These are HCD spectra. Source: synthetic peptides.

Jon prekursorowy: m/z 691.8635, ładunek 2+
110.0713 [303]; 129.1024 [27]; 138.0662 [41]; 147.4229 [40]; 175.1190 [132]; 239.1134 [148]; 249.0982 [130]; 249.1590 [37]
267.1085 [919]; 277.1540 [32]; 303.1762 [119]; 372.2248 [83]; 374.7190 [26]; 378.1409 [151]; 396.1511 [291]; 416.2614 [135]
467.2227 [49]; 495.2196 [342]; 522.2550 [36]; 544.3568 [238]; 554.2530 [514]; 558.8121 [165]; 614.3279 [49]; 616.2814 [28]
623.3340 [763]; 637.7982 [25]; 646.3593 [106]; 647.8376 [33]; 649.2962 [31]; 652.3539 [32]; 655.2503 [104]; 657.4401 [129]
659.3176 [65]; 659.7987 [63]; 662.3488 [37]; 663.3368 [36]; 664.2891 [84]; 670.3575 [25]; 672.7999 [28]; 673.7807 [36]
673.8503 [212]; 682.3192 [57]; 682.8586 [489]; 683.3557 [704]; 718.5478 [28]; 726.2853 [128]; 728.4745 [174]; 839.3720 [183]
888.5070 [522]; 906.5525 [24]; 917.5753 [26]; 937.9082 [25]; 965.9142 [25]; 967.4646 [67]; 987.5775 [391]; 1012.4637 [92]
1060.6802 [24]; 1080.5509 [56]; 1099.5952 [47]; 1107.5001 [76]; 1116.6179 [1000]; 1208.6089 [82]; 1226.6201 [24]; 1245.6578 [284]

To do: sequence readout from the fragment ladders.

The precursor at m/z 691.8635, charge 2+, has a neutral mass of 1381.712 Da.

Reading from the C-terminal end, the y series starts at water plus a proton (19.018):
y1 175.1190: +156.1012 = R
y2 303.1762: +128.0572 = Q
y3 416.2614: +113.0852 = L/I
y4 544.3568: +128.0954 = K
y5 657.4401: +113.0833 = L/I
y6 728.4745: +71.0344 = A
y7 888.5070: +160.0325 = C(+57.02)
y8 987.5775: +99.0705 = V
y9 1116.6179: +129.0404 = E
y10 1245.6578: +129.0399 = E
From the last y ion up to MH+: 137.06 = H

The b-ion series, read from the N-terminus, with a start of 1.007 (one proton):
b2 267.1085: +266.1012 = tentatively E + H, order unknown
b3 396.1511: +129.0426 = E
b4 495.2196: +99.0685 = V
b5 655.2503: +160.0307 = C(+57.02)
b6 726.2853: +71.0350 = A
b7 839.3720: +113.0867 = L/I
b8 967.4646: +128.0926 = K
b9 1080.5509: +113.0863 = L/I
b10 1208.6089: +128.0580 = Q
Last b ion to whole peptide (MH+, less water): 156.10 = R

The peptide assignment is HEEVC[Carbamidomethyl]AIKIQR, for which the calculated mass is 1381.714 Da. Caveat: nothing in these steps tells L from I.

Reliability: 0.99
Peak identities: 110.0713 [imm. H] | 175.1190 [y1] | 239.1134 [a2] | 249.0982 [b2-H2O] | 267.1085 [b2] | 303.1762 [y2] | 378.1409 [b3-H2O] | 396.1511 [b3] | 416.2614 [y3] | 467.2227 [a4] | 495.2196 [b4] | 544.3568 [y4] | 558.8121 [y9²⁺] | 614.3279 [y10-H2O²⁺] | 623.3340 [y10²⁺] | 655.2503 [b5] | 657.4401 [y5] | 682.8586 [parent-H2O²⁺] | 683.3557 [parent-NH3²⁺] | 726.2853 [b6] | 728.4745 [y6] | 839.3720 [b7] | 888.5070 [y7] | 967.4646 [b8] | 987.5775 [y8] | 1080.5509 [b9] | 1099.5952 [y9-NH3] | 1116.6179 [y9] | 1208.6089 [b10] | 1245.6578 [y10]